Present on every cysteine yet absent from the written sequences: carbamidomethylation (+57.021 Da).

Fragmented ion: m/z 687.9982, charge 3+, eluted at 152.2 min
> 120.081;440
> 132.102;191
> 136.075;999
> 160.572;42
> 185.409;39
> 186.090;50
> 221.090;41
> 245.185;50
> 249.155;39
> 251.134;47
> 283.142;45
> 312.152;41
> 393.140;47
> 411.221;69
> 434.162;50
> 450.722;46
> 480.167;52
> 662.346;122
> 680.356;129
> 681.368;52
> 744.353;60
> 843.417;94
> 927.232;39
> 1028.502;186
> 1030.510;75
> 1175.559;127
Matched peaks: 132.102 [y1], 245.185 [y2], 411.221 [b4], 680.356 [b7], 843.417 [b8], 1028.502 [b10], 1175.559 [b11], 662.346 [b7-H2O], 221.090 [int YG], 312.152 [int PVD], 393.140 [int YGGD], 120.081 [immonium F], 136.075 [immonium Y]
Assignment: VPVDPATYGQFYGGDSYII, 90%
Modified residues: none
Formula: C97H136N20O30
Calculated monoisotopic mass: 2060.9731 Da
Mass error: -0.2 ppm
Explained intensity: 80%
Cleavages seen: 7 of 18
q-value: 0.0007
Order not fixed by the main ion series: V1-D4, P5-T7, G9-Q10, Y12-Y17

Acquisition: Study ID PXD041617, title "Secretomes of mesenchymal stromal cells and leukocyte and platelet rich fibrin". Sampled organism(s): Homo sapiens. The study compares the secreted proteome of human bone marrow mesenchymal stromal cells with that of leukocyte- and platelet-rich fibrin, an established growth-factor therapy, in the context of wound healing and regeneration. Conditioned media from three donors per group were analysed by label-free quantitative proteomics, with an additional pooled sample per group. Proteolytic enzyme: trypsin. The instrument in this experiment was LTQ Orbitrap Elite; ions were fragmented by HCD.